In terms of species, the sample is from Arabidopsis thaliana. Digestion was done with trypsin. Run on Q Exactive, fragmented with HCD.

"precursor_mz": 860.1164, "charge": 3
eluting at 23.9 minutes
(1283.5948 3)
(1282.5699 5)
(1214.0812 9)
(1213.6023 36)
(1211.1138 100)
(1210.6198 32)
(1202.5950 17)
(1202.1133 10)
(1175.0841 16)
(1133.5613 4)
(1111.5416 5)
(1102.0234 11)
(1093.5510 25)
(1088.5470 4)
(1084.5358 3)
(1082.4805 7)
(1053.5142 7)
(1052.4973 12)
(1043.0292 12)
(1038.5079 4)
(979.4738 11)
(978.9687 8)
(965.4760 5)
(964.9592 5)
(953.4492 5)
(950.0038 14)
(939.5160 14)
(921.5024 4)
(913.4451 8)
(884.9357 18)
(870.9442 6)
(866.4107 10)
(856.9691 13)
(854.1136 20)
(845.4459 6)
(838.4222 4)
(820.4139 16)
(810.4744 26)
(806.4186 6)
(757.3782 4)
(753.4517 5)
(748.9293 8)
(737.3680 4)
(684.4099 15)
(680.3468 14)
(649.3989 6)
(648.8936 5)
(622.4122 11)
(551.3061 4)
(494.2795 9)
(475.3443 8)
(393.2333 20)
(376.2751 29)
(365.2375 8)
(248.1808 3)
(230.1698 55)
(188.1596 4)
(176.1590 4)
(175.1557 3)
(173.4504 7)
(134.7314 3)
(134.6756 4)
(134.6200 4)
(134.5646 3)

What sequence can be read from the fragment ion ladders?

Taking the precursor at m/z 860.1164 with its charge of 3+, we get a neutral mass of 2577.327 Da.

y ladder as read from the C-terminus, with water plus a proton (19.018) as the base:
y1 376.2751: +357.2573 = K(+229.16)
y2 475.3443: +99.0692 = V
y3 622.4122: +147.0679 = F
y4 753.4517: +131.0395 = M
y5 810.4744: +57.0227 = G
y6 939.5160: +129.0416 = E
Mass difference, last y ion to MH+: 1638.82 = a gap, not read here

b ladder, starting at 1.007 for a proton, read from the N-terminus:
b1 393.2333: +392.2260 = Y with the terminal +229.16
b2 494.2795: +101.0462 = T
b3 551.3061: +57.0266 = G
b4 680.3468: +129.0407 = E
b5 737.3680: +57.0212 = G
b6 866.4107: +129.0427 = E
b7 953.4492: +87.0385 = S
b8 1082.4805: +129.0313 = E
b10 1282.5699: +200.0894 = maybe A + E; order not shown

Given the precursor mass, the b ion at 1282.5699 and the y ion at 939.5160 break bonds that are 357.26 apart: K(+229.16)

Combined: [+229.1629]-YTGEGESE[200.0894]K[+229.1629]EGMFVK[+229.1629]. These steps give only the mass of each gap.

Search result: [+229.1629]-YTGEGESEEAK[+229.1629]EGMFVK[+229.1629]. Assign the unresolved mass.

EA weighs 200.080, for the gap of 200.0894.
The peptide's calculated mass is 2577.324 Da.

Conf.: 0.99
Identified fragments: 376.28 (y1); 475.34 (y2); 622.41 (y3); 753.45 (y4); 810.47 (y5); 939.52 (y6); 648.89 (y7 2+); 684.41 (y8 2+); 748.93 (y9 2+); 856.97 (y11 2+); 921.50 (y12 2+); 950.00 (y13 2+); 1043.03 (y15 2+); 1093.55 (y16 2+); 393.23 (b1); 494.28 (b2); 551.31 (b3); 680.35 (b4); 737.37 (b5); 866.41 (b6); 953.45 (b7); 1082.48 (b8); 1282.57 (b10); 820.41 (b11 2+); 884.94 (b12 2+); 913.45 (b13 2+); 978.97 (b14 2+); 1052.50 (b15 2+); 1102.02 (b16 2+); 1084.54 (y16-H2O 2+); 365.24 (a1); 854.11 (prec-H2O 3+); 230.17 (tag ion); 649.40 (y7 2+ M+1); 979.47 (b14 2+ M+1)